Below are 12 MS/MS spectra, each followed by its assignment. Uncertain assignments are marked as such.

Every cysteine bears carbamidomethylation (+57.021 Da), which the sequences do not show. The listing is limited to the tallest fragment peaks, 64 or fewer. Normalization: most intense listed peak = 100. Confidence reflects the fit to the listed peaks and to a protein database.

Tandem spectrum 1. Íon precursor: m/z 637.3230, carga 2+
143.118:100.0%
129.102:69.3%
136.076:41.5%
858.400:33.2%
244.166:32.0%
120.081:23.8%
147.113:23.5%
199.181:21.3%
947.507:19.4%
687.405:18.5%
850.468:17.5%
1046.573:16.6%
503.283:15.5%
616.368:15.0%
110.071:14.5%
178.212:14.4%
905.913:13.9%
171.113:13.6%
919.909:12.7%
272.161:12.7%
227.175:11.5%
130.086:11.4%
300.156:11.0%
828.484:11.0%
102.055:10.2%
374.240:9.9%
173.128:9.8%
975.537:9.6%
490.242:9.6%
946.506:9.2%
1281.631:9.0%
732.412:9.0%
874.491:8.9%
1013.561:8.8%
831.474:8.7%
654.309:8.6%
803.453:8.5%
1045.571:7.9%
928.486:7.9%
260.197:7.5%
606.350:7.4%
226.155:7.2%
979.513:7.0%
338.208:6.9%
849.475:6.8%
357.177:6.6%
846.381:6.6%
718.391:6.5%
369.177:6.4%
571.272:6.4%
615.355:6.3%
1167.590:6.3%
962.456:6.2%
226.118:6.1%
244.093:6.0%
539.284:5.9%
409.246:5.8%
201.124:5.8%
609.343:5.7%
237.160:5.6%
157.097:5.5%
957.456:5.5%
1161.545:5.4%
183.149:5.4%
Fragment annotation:
147.113: y1 +K
260.197: y2 +I
171.113: b1 +(+42.01)-K
300.156: b2 +E
129.102: y1-H2O
130.086: y1-NH3
957.456: y8-NH3
539.284: b4-NH3
654.309: b5-NH3
143.118: a1
272.161: a2
102.055: imm E
Proposed sequence: (+42.01)-KEQKN(+0.98)NNDIK
Assignment confidence: low
Competing matches: (+42.01)-KEQKNNN(+0.98)DIK [very low]; (+42.01)-KEQKNN(+0.98)NDIK [very low]
Same sequence; the site is what is uncertain.

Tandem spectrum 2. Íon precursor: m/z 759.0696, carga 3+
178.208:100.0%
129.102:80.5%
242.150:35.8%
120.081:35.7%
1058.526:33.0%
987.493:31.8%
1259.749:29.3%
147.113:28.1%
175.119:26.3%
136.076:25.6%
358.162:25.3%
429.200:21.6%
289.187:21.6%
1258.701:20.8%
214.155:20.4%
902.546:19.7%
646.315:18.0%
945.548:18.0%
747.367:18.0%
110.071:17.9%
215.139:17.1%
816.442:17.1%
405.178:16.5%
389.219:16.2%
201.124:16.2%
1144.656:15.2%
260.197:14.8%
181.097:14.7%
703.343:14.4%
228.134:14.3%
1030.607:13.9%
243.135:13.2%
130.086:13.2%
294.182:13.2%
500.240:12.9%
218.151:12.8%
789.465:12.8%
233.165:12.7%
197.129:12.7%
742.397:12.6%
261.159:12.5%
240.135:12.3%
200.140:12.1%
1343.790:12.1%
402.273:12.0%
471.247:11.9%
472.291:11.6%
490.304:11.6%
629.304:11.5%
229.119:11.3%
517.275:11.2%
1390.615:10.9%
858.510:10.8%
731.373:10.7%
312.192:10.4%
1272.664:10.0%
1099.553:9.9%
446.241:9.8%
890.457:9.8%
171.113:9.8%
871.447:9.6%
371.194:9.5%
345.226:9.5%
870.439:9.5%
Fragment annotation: none
Proposed sequence: no reliable match

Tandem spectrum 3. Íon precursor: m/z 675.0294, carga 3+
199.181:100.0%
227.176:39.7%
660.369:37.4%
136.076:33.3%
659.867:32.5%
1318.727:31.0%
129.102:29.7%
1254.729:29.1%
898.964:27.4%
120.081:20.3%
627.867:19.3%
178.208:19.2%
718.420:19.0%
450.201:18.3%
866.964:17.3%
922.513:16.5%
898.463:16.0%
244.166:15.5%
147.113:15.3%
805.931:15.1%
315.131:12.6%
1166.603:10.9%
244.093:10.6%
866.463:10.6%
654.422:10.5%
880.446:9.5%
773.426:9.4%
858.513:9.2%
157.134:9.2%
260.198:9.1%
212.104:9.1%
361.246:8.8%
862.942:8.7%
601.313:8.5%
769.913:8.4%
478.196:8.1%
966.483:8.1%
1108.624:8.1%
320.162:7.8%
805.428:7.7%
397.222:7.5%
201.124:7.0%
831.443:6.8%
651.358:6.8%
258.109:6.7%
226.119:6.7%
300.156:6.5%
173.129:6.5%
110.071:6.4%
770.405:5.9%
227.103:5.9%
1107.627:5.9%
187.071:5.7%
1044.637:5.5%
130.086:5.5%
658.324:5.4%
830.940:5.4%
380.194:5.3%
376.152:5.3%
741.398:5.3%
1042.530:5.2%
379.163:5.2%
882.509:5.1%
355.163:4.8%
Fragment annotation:
147.113: y1 +K
260.198: y2 +L
361.246: y3 +T
718.420: y6 +PM(+15.99)L
922.513: y8 +GF
1107.627: y10 +GK
1318.727: y12 +PN
659.867: y12^2
741.398: y13^2 +Y
769.913: y14^2 +G
805.428: y15^2 +A
862.942: y16^2 +D
898.463: y17^2 +A
227.176: b2 +LL
129.102: y1-H2O
130.086: y1-NH3
654.422: y6-CH4SO
858.513: y8-CH4SO
1254.729: y12-CH4SO
627.867: y12-CH4SO^2
651.358: y12-NH3^2
773.426: y15-CH4SO^2
830.940: y16-CH4SO^2
866.463: y17-CH4SO^2
199.181: a2
187.071: AD internal
212.104: PN internal
244.093: DAG internal
258.109: ADA internal
300.156: LAD internal
315.131: ADAG internal
397.222: PNGK internal
601.313: PNGKGF internal
120.081: imm F
136.076: imm Y
660.369: y12^2 13C
770.405: y14^2 13C
805.931: y15^2 13C
831.443: y16-CH4SO^2 13C
866.964: y17-CH4SO^2 13C
898.964: y17^2 13C
1108.624: y10 13C
Proposed sequence: LLADAGYPNGKGFPM(+15.99)LTLK at M+1
Assignment confidence: high
Intensity explained: 79%
Residues the ladder does not order: P8-N9, G10-K11, G12-F13, P14-L16

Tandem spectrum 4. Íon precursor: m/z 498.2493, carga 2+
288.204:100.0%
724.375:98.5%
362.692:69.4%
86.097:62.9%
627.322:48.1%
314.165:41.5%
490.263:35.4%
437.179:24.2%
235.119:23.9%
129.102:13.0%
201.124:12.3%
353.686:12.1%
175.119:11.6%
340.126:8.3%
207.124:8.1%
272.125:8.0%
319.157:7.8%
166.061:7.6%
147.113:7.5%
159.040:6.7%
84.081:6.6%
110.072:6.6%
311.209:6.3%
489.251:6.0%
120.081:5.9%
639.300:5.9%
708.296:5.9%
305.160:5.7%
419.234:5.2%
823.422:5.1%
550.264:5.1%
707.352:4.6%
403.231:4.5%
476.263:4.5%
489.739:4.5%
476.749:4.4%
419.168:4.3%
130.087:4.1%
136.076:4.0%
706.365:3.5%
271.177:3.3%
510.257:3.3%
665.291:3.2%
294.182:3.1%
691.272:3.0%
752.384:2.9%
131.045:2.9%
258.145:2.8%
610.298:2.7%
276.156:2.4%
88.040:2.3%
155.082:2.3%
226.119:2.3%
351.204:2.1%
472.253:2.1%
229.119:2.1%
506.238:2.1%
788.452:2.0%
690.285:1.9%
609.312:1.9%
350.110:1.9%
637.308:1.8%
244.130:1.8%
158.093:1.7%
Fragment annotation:
175.119: y1 +R
288.204: y2 +L
403.231: y3 +D
490.263: y4 +S
627.322: y5 +H
314.165: y5^2
724.375: y6 +P
362.692: y6^2
419.234: y7^2 +L
158.093: y1-NH3
271.177: y2-NH3
472.253: y4-H2O
609.312: y5-H2O
610.298: y5-NH3
305.160: y5-H2O^2
706.365: y6-H2O
707.352: y6-NH3
353.686: y6-H2O^2
201.124: DL-CO internal
207.124: PH-CO internal
229.119: DL internal
235.119: PH internal
340.126: HSD internal
437.179: PHSD internal
550.264: PHSDL internal
86.097: imm L/I
88.040: imm D
110.072: imm H
Proposed sequence: (+42.01)-DLPHSDLR at M+1
Assignment confidence: fairly high
Intensity explained: 79%
Residues the ladder does not order: none

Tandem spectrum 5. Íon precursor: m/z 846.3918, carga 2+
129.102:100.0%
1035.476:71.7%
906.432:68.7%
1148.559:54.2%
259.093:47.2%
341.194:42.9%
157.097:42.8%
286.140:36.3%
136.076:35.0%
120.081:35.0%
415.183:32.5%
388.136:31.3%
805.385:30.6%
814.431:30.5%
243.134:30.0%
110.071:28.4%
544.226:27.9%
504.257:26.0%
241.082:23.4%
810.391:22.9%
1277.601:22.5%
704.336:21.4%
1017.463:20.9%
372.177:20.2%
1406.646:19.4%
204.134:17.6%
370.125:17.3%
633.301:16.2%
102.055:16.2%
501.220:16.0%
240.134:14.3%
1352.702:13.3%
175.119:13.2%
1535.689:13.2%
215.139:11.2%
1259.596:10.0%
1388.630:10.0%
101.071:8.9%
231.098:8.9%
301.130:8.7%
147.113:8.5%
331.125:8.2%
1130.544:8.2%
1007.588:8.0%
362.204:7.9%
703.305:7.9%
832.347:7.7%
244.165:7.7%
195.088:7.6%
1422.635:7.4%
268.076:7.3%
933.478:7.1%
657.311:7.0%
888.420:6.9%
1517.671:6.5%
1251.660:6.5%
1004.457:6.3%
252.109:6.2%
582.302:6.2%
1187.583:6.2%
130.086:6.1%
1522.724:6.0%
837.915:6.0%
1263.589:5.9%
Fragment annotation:
147.113: y1 +K
204.134: y2 +G
341.194: y3 +H
504.257: y4 +Y
633.301: y5 +E
704.336: y6 +A
805.385: y7 +T
906.432: y8 +T
1035.476: y9 +E
1148.559: y10 +L
1277.601: y11 +E
1406.646: y12 +E
1535.689: y13 +E
129.102: y1-H2O
130.086: y1-NH3
888.420: y8-H2O
1017.463: y9-H2O
1130.544: y10-H2O
1259.596: y11-H2O
1388.630: y12-H2O
1517.671: y13-H2O
195.088: HG internal
215.139: EL-CO internal
231.098: ET internal
241.082: EE-H2O internal
243.134: EL internal
259.093: EE internal
301.130: YH internal
370.125: EEE-H2O internal
372.177: EEL internal
388.136: EEE internal
501.220: EEEL internal
102.055: imm E
110.071: imm H
136.076: imm Y
Proposed sequence: (+42.01)-IEEELETTAEYHGK at M+1
Assignment confidence: high
Intensity explained: 69%
Residues the ladder does not order: none

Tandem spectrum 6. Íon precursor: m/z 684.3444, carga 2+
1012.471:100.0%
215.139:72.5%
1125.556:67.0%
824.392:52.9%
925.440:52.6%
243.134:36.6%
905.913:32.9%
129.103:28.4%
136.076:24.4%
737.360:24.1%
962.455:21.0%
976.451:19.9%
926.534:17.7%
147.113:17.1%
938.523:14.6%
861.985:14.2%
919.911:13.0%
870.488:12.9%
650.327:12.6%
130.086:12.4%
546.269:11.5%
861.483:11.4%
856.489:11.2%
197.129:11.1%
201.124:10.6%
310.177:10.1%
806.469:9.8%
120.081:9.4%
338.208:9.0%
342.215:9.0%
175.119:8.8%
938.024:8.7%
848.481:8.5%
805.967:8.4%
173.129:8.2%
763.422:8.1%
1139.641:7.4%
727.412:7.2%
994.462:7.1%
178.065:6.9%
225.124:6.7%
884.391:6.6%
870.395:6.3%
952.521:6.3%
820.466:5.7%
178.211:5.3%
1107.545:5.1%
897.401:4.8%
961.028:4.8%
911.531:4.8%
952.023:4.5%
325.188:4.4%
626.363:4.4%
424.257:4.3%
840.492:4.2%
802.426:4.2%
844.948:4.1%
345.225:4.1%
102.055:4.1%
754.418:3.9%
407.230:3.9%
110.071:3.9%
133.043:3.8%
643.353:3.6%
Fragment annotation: none
Proposed sequence: unassigned

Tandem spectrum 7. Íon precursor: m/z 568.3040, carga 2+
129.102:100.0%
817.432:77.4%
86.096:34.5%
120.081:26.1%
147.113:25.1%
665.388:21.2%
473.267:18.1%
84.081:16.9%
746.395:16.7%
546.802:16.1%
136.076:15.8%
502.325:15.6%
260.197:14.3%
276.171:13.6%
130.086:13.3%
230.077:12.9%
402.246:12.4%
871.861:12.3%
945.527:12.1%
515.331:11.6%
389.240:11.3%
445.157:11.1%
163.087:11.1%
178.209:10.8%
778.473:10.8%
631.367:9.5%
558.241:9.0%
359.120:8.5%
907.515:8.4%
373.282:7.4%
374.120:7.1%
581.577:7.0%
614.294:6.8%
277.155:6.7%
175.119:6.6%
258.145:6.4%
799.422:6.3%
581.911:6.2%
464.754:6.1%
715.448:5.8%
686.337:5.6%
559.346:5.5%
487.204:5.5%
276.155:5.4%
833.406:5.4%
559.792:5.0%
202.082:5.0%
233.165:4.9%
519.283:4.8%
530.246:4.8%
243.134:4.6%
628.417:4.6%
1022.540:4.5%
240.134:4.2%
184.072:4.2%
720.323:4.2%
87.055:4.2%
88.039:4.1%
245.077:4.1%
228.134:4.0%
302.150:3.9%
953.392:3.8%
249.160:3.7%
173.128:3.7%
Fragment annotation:
147.113: y1 +K
260.197: y2 +L
373.282: y3 +L
502.325: y4 +E
631.367: y5 +E
746.395: y6 +D
817.432: y7 +A
945.527: y8 +K
473.267: y8^2
129.102: y1-H2O
130.086: y1-NH3
799.422: y7-H2O
464.754: y8-NH3^2
374.120: DEE internal
445.157: ADEE internal
487.204: DEEL internal
84.081: imm K-NH3
86.096: imm L/I
88.039: imm D
120.081: imm F
Proposed sequence: (+42.01)-FKADEELLK at M+1
Assignment confidence: fairly high
Intensity explained: 56%
Residues the ladder does not order: none

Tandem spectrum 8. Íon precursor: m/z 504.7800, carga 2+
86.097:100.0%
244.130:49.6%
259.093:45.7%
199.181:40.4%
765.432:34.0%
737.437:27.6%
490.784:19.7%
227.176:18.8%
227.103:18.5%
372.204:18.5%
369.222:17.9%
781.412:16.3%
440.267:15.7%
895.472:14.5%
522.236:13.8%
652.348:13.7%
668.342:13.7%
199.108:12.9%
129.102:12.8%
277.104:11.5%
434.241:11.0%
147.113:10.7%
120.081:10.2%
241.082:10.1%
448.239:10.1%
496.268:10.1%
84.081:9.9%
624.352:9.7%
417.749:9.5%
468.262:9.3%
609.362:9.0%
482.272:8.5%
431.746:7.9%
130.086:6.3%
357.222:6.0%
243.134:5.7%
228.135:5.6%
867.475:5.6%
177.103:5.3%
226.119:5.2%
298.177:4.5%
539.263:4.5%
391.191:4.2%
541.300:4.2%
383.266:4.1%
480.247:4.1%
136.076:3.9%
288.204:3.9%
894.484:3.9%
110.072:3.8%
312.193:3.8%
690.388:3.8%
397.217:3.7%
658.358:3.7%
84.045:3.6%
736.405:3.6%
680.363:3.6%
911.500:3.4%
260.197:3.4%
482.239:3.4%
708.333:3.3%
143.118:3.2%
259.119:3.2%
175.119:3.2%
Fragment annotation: none
Proposed sequence: unidentified

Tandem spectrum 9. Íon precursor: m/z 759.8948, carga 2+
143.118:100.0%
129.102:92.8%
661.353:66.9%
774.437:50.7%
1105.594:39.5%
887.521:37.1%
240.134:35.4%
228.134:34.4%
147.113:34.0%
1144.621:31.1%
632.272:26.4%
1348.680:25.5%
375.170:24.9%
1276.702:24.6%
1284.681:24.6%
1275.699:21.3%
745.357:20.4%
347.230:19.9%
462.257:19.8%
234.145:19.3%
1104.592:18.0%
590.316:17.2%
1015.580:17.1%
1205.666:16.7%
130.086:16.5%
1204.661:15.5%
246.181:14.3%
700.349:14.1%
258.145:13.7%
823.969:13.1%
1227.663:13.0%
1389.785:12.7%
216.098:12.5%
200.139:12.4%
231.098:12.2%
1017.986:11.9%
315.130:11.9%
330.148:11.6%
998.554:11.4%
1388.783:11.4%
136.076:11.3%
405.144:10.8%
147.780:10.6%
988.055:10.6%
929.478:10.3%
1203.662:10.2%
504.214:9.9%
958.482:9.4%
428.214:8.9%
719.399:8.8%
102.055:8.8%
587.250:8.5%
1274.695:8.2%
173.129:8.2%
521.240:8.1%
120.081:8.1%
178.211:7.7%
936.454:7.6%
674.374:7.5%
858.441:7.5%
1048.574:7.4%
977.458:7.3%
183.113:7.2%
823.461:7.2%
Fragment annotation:
147.113: y1 +K
234.145: y2 +S
347.230: y3 +L
462.257: y4 +D
590.316: y5 +Q
661.353: y6 +A
774.437: y7 +I
887.521: y8 +L
1015.580: y9 +Q
1144.621: y10 +E
129.102: y1-H2O
130.086: y1-NH3
998.554: y9-NH3
315.130: AQD internal
428.214: IAQD internal
102.055: imm E
Proposed sequence: (+42.01)-LSMEQLIAQDLSK at M+1
Assignment confidence: fairly high
Intensity explained: 37%
Residues the ladder does not order: L1-M3

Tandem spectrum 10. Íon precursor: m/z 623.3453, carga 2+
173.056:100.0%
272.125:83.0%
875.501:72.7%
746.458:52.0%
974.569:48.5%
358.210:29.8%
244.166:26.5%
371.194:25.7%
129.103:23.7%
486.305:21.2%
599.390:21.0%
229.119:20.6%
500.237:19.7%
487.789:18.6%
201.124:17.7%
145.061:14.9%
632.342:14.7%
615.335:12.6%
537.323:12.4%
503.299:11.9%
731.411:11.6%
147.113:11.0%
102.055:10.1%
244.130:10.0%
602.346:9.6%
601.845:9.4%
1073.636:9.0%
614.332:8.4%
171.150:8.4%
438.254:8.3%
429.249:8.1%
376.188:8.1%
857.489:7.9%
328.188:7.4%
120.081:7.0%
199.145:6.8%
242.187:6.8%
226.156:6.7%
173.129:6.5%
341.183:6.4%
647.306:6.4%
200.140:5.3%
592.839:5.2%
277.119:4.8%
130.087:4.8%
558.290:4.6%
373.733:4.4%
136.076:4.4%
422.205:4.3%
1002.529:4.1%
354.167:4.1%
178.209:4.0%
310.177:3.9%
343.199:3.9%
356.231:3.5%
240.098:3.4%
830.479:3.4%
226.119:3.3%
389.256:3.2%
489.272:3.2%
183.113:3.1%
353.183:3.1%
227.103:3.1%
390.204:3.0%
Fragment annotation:
147.113: y1 +K
244.166: y2 +P
358.210: y3 +N
486.305: y4 +K
599.390: y5 +L
746.458: y6 +F
373.733: y6^2
875.501: y7 +E
438.254: y7^2
974.569: y8 +V
487.789: y8^2
1073.636: y9 +V
537.323: y9^2
129.103: y1-H2O
130.087: y1-NH3
226.156: y2-H2O
341.183: y3-NH3
857.489: y7-H2O
429.249: y7-H2O^2
614.332: precursor-NH3^2
171.150: VV-CO internal
199.145: VV internal
201.124: VE-CO internal
229.119: VE internal
242.187: LK internal
277.119: EF internal
310.177: VVE-H2O internal
328.188: VVE internal
356.231: LKN internal
376.188: VEF internal
389.256: FLK internal
390.204: EFL internal
489.272: VEFL internal
503.299: FLKN internal
102.055: imm E
120.081: imm F
Proposed sequence: (+42.01)-EVVEFLKNPK at M+1
Assignment confidence: fairly high
Intensity explained: 58%
Residues the ladder does not order: none

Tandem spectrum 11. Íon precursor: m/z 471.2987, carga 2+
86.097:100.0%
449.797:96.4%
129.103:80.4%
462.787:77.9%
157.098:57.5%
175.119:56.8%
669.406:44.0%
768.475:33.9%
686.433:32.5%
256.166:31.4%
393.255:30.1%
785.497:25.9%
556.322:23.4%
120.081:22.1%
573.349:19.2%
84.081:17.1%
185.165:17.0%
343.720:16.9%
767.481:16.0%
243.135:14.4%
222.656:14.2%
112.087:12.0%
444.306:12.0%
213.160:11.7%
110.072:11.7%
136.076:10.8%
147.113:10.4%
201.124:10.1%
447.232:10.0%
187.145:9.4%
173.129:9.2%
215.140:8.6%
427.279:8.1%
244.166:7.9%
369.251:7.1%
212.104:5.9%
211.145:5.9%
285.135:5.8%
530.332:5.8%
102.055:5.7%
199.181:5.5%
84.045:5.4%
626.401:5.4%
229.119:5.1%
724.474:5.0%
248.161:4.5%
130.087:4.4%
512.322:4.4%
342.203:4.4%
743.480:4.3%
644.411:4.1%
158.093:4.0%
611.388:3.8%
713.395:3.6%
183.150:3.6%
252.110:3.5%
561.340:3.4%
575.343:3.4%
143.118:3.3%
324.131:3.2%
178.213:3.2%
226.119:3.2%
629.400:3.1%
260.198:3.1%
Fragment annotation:
175.119: y1 +R
444.306: y3 +IR
573.349: y4 +E
686.433: y5 +L
343.720: y5^2
785.497: y6 +V
393.255: y6^2
158.093: y1-NH3
427.279: y3-NH3
556.322: y4-NH3
669.406: y5-NH3
768.475: y6-NH3
342.203: VLE internal
512.322: LEIR internal
84.045: imm E-H2O
86.097: imm L/I
102.055: imm E
112.087: imm R-NH3
Proposed sequence: (+42.01)-IVLEIRR at M+1
Assignment confidence: fairly high
Intensity explained: 40%
Residues the ladder does not order: I5-R6

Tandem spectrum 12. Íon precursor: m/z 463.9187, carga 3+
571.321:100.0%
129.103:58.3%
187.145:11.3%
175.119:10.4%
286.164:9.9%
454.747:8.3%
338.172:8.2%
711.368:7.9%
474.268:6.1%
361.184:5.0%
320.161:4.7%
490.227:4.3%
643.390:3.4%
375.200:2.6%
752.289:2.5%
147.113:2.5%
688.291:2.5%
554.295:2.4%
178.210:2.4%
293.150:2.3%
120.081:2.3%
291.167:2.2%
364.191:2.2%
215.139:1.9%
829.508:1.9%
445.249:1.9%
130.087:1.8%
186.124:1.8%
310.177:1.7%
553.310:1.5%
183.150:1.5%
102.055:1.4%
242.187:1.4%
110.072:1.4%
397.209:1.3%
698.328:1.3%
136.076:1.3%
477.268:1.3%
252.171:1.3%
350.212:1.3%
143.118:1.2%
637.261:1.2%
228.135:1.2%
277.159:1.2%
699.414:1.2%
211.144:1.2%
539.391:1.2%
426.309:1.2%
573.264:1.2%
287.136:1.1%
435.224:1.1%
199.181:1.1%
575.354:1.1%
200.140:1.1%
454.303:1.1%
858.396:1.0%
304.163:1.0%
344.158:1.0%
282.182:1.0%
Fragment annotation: none
Proposed sequence: not identified

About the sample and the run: The sample was obtained from Borreliella burgdorferi. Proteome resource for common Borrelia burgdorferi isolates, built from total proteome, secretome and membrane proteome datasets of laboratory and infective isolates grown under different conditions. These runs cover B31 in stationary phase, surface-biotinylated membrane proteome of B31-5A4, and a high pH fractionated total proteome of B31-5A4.